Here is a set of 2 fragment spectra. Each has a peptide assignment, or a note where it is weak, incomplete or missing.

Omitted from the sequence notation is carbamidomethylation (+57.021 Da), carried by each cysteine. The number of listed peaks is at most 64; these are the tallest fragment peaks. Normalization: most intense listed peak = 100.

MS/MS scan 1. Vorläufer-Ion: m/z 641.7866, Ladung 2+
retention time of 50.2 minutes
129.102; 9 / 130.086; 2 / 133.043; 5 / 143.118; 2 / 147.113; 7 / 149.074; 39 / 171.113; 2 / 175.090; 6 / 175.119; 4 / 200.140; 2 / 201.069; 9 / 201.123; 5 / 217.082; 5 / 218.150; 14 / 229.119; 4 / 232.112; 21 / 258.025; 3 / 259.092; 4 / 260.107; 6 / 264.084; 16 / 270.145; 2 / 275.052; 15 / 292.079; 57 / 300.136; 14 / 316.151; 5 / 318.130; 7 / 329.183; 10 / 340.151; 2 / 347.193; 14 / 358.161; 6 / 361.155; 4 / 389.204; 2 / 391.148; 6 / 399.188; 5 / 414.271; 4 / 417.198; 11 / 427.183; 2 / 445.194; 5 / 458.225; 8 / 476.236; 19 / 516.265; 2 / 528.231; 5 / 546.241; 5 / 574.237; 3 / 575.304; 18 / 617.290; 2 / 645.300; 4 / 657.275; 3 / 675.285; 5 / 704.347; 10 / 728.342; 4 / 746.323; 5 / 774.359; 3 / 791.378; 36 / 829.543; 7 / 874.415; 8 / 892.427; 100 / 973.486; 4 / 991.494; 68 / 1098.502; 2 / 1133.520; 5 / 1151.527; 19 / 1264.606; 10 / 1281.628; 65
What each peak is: 147.113: y1 +K, 218.150: y2 +A, 347.193: y3 +E, 476.236: y4 +E, 575.304: y5 +V, 704.347: y6 +E, 791.378: y7 +S, 892.427: y8 +T, 991.494: y9 +V, 1151.527: y10 +C, 292.079: b2 +MC, 391.148: b3 +V, 129.102: y1-H2O, 130.086: y1-NH3, 200.140: y2-H2O, 201.123: y2-NH3, 329.183: y3-H2O, 458.225: y4-H2O, 774.359: y7-NH3, 874.415: y8-H2O, 973.486: y9-H2O, 1133.520: y10-H2O, 264.084: a2, 217.082: int SE, 229.119: int EV, 232.112: int CV-CO, 259.092: int EE, 260.107: int CV, 316.151: int SEV, 318.130: int TSE, 340.151: int EVE-H2O, 358.161: int EVE, 361.155: int CVT, 417.198: int VTSE, 445.194: int SEVE, 133.043: immonium C(cam)
Potential peptides:
- MCVTSEVEEAK | 0.75

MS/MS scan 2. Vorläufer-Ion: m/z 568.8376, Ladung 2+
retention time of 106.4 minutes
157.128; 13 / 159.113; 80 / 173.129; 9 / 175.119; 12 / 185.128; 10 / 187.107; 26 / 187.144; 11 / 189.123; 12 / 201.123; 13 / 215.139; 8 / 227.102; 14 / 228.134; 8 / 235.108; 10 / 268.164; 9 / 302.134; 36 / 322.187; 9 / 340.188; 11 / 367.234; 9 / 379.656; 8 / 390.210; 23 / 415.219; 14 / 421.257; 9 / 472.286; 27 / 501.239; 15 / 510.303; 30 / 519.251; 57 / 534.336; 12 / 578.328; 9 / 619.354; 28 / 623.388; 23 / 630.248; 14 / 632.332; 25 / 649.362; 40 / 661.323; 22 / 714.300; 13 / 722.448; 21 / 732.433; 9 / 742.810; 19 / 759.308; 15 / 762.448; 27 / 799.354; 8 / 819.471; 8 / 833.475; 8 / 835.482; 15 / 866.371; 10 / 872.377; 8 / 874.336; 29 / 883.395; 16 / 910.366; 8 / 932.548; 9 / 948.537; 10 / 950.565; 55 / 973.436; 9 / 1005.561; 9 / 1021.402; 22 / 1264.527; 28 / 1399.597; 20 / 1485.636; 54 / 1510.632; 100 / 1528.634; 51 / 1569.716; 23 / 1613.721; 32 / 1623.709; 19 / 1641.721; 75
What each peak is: 189.123: y2 +GL, 510.303: y5 +HAL, 623.388: y6 +I, 722.448: y7 +V, 950.565: y9 +DL, 187.107: b2 +SV, 302.134: b3 +D, 415.219: b4 +L, 948.537: b9, 1005.561: b10 +G, 932.548: y9-H2O, 159.113: a2, 322.187: int IHA, 421.257: int VIHA
Potential peptides:
- SVDLVIHALGL | 0.50
- SVDLVIHALGI | 0.50
The sequence fits with Ile and with Leu.

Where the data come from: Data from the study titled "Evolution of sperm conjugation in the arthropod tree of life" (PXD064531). Sample conditions: organism: Cuerna striata; material: spermatostyles (pooled from several males); extract: SDS-PAGE gel slice, in-gel tryptic digest; fraction: gel slice 3. The sample was digested using trypsin. The experiment used Orbitrap Fusion Lumos as its mass spectrometer.